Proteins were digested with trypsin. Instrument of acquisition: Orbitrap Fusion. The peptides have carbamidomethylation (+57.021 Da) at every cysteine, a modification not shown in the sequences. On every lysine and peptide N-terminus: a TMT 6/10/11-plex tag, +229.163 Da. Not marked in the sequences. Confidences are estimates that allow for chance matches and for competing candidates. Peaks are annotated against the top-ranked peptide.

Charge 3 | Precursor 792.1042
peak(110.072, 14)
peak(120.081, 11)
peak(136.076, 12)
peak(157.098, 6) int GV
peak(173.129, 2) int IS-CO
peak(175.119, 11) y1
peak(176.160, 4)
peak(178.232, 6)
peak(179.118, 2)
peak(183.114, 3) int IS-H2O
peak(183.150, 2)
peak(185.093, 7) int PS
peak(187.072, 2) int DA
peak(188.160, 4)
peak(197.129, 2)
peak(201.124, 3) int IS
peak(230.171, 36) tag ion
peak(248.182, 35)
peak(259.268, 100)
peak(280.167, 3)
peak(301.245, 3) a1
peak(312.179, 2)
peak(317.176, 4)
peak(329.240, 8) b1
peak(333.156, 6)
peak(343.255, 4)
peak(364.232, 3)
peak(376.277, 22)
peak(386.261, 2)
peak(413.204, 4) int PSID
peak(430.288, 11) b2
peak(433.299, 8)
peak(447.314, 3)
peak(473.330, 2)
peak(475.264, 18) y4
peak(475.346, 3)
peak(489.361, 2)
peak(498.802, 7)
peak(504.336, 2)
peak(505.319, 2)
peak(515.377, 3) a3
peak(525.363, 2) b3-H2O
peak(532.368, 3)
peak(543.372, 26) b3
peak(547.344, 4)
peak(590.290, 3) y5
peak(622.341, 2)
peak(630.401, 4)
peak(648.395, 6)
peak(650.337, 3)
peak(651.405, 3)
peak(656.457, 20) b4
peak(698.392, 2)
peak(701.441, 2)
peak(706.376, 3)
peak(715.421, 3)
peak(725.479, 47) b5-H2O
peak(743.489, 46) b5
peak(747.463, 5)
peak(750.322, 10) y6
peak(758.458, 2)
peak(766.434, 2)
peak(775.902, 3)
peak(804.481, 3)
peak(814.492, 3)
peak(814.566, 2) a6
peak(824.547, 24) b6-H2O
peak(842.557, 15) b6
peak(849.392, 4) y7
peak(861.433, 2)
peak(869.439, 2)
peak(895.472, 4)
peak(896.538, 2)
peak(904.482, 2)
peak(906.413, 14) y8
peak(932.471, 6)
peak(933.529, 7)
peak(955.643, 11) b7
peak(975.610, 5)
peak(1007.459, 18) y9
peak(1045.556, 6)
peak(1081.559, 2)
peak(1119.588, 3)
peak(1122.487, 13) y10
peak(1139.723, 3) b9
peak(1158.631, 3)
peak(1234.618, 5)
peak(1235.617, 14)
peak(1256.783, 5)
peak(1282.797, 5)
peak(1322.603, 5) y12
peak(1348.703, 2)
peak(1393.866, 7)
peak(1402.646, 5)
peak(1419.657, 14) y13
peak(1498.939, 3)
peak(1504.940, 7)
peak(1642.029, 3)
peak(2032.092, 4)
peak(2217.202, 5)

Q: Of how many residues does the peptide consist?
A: The peptide has 20 residues.

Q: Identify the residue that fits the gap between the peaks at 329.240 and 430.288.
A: A gap of 101.048 fits threonine (T), residue mass 101.048.

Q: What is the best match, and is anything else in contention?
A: VTIISVIPSIDTGVCDAQTR
Confidence in the match: fairly high, 90%

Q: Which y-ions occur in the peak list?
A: y1, y4, y5, y6, y7, y8, y9, y10, y12 and y13.

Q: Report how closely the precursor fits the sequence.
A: Computed m/z 792.0998, giving +5.5 ppm error.